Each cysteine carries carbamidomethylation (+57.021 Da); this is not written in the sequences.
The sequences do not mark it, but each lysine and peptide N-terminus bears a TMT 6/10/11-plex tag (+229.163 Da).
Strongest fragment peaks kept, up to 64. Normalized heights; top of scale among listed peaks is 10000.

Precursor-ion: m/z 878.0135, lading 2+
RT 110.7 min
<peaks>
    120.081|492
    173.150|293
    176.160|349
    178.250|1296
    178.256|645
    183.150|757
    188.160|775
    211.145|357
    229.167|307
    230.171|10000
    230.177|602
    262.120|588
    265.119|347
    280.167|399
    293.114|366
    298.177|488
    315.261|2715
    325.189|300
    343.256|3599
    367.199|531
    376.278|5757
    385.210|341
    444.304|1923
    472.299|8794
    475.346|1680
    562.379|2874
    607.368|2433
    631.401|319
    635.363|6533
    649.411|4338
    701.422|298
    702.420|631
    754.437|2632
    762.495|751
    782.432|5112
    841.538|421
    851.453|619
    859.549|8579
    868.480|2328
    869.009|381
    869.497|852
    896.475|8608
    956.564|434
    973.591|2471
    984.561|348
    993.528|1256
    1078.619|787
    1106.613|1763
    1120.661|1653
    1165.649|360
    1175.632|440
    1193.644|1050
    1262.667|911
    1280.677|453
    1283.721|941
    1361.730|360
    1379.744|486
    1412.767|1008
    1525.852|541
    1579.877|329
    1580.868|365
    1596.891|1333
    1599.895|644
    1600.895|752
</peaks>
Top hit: LEYFNPLSSVK
P(correct): 0.99
PTMs: only the fixed ones
Protein: cysteine synthase (Dhaf_1149, B8G0Z3)
Observed mass: 1754.012 Da
Labelled peaks: 230.171 intact tag, 472.299 b2, 896.475 b5, 859.549 y6, 635.363 b3, 376.278 y1, 782.432 b4, 649.411 y4, 343.256 b1, 562.379 y3, 315.261 a1, 754.437 a4, 973.591 y7, 607.368 a3, 868.480 a5, 444.304 a2, 1106.613 b7, 475.346 y2, 1120.661 y8, 993.528 b6, 1193.644 b8, 1412.767 y10, 1283.721 y9, 1262.667 b9-H2O, 869.497 parent-NH3(2+), 1078.619 a7, 183.150 internal-PL-CO, 762.495 y5, 262.120 internal-FN, 120.081 imm F, 298.177 internal-PLS, 1379.744 b10, 1280.677 b9, 1175.632 b8-H2O, 956.564 y7-NH3, 841.538 y6-H2O, 280.167 internal-PLS-H2O, 869.009 parent-H2O(2+), 293.114 internal-EY, 1165.649 a8, 1361.730 b10-H2O, 211.145 internal-PL, 265.119 internal-EY-CO, 385.210 internal-PLSS, 631.401 y4-H2O, 325.189 internal-NPL

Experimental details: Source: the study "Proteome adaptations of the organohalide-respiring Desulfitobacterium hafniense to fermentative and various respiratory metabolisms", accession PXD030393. Derived from Desulfitobacterium hafniense DCB-2. The sample: strain: DCB-2; material: cells; extract: OFF-Gel peptide fraction; fraction: 06. Proteins were proteolysed with trypsin. The mass spectrometer used was Orbitrap Fusion Lumos, with HCD as the fragmentation method.